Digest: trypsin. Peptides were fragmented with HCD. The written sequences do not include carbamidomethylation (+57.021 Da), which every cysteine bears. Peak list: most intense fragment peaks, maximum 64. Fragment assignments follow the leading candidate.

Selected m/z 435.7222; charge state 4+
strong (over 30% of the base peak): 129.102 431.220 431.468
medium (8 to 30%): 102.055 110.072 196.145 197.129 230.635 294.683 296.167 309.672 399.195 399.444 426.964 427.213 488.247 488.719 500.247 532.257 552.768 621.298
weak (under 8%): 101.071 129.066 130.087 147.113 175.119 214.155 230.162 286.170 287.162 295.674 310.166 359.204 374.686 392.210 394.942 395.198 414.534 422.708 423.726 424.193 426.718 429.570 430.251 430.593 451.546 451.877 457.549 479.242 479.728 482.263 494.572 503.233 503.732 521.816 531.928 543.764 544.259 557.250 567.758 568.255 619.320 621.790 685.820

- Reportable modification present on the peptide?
  No reportable modification.

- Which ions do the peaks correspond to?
  147.113 = y1 +K, 230.162 = y3^2 +RR, 294.683 = y4^2 +E, 359.204 = y5^2 +E, 423.726 = y6^2 +E, 488.247 = y7^2 +E, 552.768 = y8^2 +E, 621.298 = y9^2 +H, 414.534 = y9^3, 685.820 = y10^2 +E, 457.549 = y10^3, 500.247 = y11^3 +K, 531.928 = b12^3, 129.102 = y1-H2O, 130.087 = y1-NH3, 286.170 = y4-NH3^2, 479.242 = y7-H2O^2, 543.764 = y8-H2O^2, 544.259 = y8-NH3^2, 482.263 = b4-NH3, 619.320 = b5-NH3, 309.672 = b5-H2O^2, 310.166 = b5-NH3^2, 374.686 = b6-NH3^2, 503.233 = b8-H2O^2, 503.732 = b8-NH3^2, 567.758 = b9-H2O^2, 568.255 = b9-NH3^2, 101.071 = a1, 214.155 = a2, 431.220 = precursor-H2O^4, 431.468 = precursor-NH3^4, 102.055 = E immonium, 110.072 = H immonium

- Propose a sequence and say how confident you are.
  QIKEHEEEEERRK 99%

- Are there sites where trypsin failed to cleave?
  3, after K3, R11 and R12.